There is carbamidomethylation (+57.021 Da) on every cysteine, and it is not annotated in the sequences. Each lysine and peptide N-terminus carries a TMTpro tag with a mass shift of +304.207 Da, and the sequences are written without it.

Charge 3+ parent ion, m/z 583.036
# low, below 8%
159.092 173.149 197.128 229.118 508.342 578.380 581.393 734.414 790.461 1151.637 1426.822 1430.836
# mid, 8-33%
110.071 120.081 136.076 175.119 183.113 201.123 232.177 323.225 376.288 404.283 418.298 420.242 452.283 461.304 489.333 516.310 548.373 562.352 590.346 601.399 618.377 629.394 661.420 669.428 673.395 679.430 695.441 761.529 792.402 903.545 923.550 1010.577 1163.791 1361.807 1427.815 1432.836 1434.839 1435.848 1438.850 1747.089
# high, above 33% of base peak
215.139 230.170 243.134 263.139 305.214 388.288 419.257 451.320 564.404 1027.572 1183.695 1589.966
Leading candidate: KSPFDIK [almost certain, 99%]
Molecular formula: C63[13C]21H138N12[15N]6O20 | Monoisotopic mass: 1746.0861 Da | Intensity explained: 26% | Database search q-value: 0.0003 | Measured neutral mass: 1746.086 Da
Explained peaks: F immonium (120.081) | whole tag (305.214) | y1 (451.320) | b3^2 (461.304) | y2 (564.404) | y3-H2O (661.420) | y3 (679.430) | y5 (923.550) | y6 (1010.577) | b5 (1183.695) | p (1747.089)

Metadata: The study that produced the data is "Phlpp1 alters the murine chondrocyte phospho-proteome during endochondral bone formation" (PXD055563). Sample origin: Mus musculus. Recorded for this sample: material: chondrocytes; extract: total protein (unenriched); fraction: 08. Cleaved with trypsin. These spectra were measured on Orbitrap Fusion Lumos.